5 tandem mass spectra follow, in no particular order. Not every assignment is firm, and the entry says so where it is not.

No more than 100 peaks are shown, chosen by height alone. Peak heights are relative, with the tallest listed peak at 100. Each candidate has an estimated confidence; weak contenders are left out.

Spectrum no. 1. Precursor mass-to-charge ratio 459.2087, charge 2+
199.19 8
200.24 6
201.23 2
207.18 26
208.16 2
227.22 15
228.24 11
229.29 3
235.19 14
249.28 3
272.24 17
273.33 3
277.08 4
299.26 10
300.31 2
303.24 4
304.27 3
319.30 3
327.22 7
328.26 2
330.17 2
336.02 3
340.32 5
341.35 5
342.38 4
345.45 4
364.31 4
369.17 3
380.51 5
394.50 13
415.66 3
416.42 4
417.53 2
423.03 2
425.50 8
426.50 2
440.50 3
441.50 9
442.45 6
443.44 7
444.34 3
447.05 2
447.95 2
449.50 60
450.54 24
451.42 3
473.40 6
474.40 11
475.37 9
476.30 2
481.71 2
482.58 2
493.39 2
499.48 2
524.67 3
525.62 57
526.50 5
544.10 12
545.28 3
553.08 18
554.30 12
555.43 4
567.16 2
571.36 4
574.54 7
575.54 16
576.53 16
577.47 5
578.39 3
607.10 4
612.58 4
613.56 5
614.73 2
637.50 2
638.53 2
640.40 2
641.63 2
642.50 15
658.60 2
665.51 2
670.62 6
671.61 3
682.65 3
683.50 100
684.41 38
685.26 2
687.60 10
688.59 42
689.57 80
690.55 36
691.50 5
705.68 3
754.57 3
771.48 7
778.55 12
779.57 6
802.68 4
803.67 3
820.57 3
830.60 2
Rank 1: SFEEFMK - toss-up, 60%
Precursor neutral mass: 916.403 Da
Assigned peaks: 683.50 = y5; 235.19 = b2; 364.31 = b3; 640.40 = b5; 771.48 = b6; 207.18 = a2; 684.41 = y5 isotope

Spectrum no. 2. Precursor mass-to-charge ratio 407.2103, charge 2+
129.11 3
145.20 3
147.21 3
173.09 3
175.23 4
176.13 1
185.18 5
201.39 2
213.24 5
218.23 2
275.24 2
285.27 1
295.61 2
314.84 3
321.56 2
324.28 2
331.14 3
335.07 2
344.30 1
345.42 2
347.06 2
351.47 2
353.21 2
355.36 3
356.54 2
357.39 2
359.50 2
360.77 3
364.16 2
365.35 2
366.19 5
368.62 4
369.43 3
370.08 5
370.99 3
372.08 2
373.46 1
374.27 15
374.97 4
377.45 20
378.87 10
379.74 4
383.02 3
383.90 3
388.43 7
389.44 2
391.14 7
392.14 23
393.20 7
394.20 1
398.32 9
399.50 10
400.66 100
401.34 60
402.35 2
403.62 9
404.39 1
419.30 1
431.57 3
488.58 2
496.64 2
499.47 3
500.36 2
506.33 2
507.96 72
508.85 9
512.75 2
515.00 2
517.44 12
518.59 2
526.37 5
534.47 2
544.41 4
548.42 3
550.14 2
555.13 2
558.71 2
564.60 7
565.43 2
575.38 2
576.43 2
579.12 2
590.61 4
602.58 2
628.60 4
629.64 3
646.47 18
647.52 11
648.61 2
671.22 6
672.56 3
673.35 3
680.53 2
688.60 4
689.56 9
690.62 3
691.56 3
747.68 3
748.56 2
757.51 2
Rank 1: no peptide assigned
Precursor neutral mass: 812.406 Da

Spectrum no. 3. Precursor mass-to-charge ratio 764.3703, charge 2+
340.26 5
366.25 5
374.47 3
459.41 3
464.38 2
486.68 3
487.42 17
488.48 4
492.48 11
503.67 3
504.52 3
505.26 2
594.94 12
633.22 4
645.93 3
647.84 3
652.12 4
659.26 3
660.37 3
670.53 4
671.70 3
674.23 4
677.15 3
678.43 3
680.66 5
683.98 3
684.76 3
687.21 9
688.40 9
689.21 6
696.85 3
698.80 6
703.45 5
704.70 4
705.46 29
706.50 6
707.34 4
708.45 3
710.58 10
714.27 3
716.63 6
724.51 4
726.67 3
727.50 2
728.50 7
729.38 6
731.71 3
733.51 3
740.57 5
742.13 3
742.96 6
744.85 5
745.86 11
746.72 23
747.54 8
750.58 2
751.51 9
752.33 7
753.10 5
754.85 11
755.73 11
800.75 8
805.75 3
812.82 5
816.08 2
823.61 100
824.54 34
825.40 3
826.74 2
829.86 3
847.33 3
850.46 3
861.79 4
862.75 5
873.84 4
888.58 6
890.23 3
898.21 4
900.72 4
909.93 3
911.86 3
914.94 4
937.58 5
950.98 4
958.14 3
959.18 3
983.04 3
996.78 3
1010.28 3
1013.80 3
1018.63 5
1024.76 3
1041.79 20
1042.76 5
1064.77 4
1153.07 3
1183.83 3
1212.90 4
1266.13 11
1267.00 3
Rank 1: unknown
Precursor neutral mass: 1526.726 Da

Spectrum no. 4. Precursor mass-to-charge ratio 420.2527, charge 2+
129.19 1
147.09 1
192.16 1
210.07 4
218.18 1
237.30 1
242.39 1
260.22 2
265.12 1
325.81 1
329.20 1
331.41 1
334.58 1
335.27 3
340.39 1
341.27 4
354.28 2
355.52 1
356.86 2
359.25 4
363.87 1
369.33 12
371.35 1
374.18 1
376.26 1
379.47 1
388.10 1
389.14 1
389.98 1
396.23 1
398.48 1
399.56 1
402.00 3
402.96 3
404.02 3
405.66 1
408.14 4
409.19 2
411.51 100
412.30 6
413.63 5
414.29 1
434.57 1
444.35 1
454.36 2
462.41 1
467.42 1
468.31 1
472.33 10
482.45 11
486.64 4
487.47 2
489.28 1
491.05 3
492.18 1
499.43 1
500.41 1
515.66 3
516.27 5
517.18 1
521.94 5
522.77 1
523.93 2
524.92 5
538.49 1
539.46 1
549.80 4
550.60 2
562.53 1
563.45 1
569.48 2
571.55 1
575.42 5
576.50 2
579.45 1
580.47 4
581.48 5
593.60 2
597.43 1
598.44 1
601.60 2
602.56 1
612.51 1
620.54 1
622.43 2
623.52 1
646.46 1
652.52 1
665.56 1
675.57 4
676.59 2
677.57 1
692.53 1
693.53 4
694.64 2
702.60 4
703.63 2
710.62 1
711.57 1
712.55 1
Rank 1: HTDLLLK - likely, 80%
Precursor neutral mass: 838.491 Da
Assigned peaks: 260.22 = y2; 486.64 = y4; 601.60 = y5; 702.60 = y6; 580.47 = b5; 693.53 = b6; 675.57 = b6-H2O; 411.51 = parent-H2O++; 602.56 = y5 isotope; 694.64 = b6 isotope; 703.63 = y6 isotope

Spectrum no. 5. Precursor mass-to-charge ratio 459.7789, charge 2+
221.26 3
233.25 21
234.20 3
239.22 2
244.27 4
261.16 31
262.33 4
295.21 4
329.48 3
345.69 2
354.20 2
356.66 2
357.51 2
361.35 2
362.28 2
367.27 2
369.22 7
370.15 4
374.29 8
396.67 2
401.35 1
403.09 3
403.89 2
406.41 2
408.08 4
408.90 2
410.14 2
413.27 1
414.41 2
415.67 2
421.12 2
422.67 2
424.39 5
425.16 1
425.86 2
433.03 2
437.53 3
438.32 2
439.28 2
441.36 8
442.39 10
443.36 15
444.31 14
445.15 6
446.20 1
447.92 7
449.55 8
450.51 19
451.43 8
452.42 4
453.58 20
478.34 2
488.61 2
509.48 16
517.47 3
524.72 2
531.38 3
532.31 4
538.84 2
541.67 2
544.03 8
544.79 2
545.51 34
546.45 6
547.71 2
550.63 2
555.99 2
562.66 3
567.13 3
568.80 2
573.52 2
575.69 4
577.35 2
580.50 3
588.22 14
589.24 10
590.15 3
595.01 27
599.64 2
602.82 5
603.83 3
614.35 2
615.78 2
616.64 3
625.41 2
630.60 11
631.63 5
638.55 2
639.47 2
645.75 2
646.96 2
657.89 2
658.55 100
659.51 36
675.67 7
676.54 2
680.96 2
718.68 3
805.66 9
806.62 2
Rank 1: LFIGMLPK - toss-up, 60%
Precursor neutral mass: 917.543 Da
Assigned peaks: 244.27 = y2; 545.51 = y5; 658.55 = y6; 805.66 = y7; 261.16 = b2; 374.29 = b3; 675.67 = b6; 233.25 = a2; 546.45 = y5 isotope; 659.51 = y6 isotope; 676.54 = b6 isotope; 806.62 = y7 isotope

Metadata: Species: Selaginella moellendorffii. Protease: trypsin. Tandem mass spectra were obtained on Orbitrap Fusion Lumos. The fragment scans are low resolution (about ±0.5 m/z).